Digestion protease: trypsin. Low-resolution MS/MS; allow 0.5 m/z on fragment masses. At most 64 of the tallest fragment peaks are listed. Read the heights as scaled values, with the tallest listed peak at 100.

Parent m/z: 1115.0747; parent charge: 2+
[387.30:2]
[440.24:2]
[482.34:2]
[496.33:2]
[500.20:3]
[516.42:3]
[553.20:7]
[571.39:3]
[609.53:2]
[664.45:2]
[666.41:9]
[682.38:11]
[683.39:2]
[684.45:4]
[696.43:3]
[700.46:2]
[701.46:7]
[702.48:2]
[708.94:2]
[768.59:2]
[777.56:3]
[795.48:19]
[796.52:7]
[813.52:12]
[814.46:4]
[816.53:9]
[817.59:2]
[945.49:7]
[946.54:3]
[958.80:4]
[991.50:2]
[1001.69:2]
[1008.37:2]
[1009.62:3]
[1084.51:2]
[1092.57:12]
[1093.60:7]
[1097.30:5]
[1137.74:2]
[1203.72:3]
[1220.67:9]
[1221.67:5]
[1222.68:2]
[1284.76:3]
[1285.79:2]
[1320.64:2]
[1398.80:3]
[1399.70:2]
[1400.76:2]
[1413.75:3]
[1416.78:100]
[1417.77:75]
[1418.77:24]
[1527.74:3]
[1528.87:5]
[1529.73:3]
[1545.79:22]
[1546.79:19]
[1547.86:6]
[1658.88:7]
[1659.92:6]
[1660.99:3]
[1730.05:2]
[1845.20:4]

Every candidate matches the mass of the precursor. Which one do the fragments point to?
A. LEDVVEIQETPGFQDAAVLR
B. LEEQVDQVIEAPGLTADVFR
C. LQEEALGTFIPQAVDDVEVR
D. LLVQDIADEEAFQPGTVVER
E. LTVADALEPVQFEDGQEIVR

(E)
Matched fragment ions of the b and y series: 1 for A, 2 for B, 7 for C, 4 for D and 24 for E.

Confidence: 99%
Labelled peaks: 1416.78: y12; 1417.77: y12 isotope; 1545.79: y13; 1546.79: y13 isotope; 795.48: b8-H2O; 813.52: b8; 1092.57: y9; 816.53: y7; 1220.67: y10; 666.41: b7-H2O; 701.46: y6; 945.49: y8; 1658.88: y14; 1093.60: y9 isotope; 1659.92: y14 isotope; 1221.67: y10 isotope; 814.46: b8 isotope; 500.20: b5; 1009.62: b10; 1284.76: b12; 946.54: y8 isotope; 571.39: b6; 1398.80: y12-H2O; 516.42: y4; 1203.72: y10-NH3; 1527.74: y13-H2O; 1413.75: b13; 1285.79: b12 isotope; 1137.74: b11; 1730.05: y15; 708.94: y12++; 817.59: y7 isotope; 482.34: b5-H2O; 387.30: y3; 702.48: y6 isotope